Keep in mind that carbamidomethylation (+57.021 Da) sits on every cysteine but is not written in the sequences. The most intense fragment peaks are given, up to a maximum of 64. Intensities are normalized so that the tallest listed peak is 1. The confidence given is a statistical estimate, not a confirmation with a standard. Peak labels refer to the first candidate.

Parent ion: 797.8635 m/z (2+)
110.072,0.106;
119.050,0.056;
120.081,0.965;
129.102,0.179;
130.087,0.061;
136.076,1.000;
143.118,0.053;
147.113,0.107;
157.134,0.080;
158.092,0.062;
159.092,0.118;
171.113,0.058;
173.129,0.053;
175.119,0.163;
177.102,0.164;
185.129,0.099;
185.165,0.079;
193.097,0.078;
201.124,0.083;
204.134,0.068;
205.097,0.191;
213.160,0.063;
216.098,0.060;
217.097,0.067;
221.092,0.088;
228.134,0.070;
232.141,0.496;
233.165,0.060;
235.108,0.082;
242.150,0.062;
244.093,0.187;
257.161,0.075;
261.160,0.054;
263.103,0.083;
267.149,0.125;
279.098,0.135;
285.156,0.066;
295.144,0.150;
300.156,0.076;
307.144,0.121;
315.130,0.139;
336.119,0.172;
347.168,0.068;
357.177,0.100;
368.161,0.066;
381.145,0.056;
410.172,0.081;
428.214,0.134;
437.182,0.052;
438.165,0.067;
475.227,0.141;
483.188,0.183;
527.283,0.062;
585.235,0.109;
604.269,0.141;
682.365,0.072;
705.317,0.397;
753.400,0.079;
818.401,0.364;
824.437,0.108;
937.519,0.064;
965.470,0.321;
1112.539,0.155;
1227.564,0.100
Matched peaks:
m/z 175.119: y1+ +R
m/z 232.141: y2+ +G
m/z 347.168: y3+ +D
m/z 475.227: y4+ +Q
m/z 604.269: y5+ +E
m/z 705.317: y6+ +T
m/z 818.401: y7+ +L
m/z 965.470: y8+ +F
m/z 1112.539: y9+ +F
m/z 1227.564: y10+ +D
m/z 205.097: b2+ +FG
m/z 368.161: b3+ +Y
m/z 483.188: b4+ +D
m/z 158.092: y1-NH3+
m/z 177.102: a2+
m/z 193.097: int(GY-CO)
m/z 216.098: int(QD-CO)
m/z 221.092: int(GY)
m/z 233.165: int(FL-CO)
m/z 235.108: int(DF-CO)
m/z 244.093: int(QD)
m/z 261.160: int(FL)
m/z 263.103: int(DF)
m/z 267.149: int(FF-CO)
m/z 279.098: int(YD)
m/z 295.144: int(FF)
m/z 336.119: int(GYD)
m/z 410.172: int(DFF)
m/z 120.081: Imm-F
m/z 136.076: Imm-Y
Peptide: FGYDFFLTEQDGR (prob. 0.99)
Modified residues: none
Organism: Vibrio anguillarum

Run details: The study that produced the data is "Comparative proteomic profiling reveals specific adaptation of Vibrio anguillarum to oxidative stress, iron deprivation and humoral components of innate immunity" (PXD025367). Sample origin: Vibrio anguillarum. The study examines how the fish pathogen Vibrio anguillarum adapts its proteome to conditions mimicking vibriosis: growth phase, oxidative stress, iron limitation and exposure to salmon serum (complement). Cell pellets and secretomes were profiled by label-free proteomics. The proteins had been digested by trypsin. How were the spectra acquired? On Q Exactive, using HCD.